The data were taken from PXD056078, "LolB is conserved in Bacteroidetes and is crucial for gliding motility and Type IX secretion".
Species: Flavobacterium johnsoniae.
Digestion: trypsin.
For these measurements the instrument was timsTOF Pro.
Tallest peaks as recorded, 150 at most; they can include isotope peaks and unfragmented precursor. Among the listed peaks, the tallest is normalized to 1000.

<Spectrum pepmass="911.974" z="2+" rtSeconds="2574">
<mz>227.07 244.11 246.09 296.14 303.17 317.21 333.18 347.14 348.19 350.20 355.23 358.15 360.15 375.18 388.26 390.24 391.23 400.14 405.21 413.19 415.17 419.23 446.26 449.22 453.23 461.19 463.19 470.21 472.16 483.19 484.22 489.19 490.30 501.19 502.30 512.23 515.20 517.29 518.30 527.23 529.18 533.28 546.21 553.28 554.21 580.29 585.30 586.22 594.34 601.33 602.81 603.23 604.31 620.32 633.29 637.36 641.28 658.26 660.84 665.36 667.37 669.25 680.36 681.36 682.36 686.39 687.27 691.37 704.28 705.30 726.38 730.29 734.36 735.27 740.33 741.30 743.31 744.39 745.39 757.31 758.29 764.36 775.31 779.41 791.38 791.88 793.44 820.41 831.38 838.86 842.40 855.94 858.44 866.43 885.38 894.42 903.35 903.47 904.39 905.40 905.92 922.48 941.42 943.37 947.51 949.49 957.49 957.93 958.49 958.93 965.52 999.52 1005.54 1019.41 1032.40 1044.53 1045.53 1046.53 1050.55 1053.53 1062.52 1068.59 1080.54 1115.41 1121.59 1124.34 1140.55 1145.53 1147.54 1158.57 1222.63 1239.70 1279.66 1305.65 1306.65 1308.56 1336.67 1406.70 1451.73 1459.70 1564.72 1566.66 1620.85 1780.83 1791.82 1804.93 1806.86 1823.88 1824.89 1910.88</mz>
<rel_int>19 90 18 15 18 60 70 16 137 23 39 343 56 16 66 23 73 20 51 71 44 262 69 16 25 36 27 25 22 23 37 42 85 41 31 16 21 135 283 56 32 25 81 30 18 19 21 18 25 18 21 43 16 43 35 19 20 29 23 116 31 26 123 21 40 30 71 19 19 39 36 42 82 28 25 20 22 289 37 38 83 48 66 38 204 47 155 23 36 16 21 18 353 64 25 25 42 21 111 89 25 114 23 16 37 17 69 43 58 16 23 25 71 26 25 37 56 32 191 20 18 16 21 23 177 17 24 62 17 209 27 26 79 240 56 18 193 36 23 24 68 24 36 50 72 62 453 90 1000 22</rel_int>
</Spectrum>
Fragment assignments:
333.18 y3
446.26 y4
744.39 y7
858.44 y8
957.49 y9
1044.53 y10
1158.57 y11
1305.65 y12
348.19 b3
419.23 b4
518.30 b5
665.36 b6
779.41 b7
866.43 b8
965.52 b9
726.38 y7-H2O
1140.55 y11-H2O
947.51 b9-H2O
1062.52 b10-NH3
391.23 a4
490.30 a5
903.47 prec-NH3++
745.39 y7 iso1
958.49 y9 iso1
1306.65 y12 iso1
Matches: {"ALYAVFNSVNPNSIDAK": "near certain"}
Molecular formula: C82H127N21O26
Theoretical neutral mass: 1821.9261 Da
Intensity explained: 28%
Protein match: Hypothetical lipoprotein (Fjoh_3066, A5FFE1)
Location: 119-135
Organism: Flavobacterium johnsoniae
Precursor neutral mass: 1821.933 Da
Stretches of unproven order: A1-Y3, P11-S13, D15-K17
Likely interfering peptide: GWNMGGTAQELYEAGIK, charge 2, m/z 912.93; its peaks: b2 244.11, b3 358.15, y4 388.26, b4 489.19, y5 517.29, b5 546.21, b6 603.23, y6 680.36, b7 704.28, y9 1050.55, y10 1121.59, y11 1222.63, y12 1279.66, y13 1336.67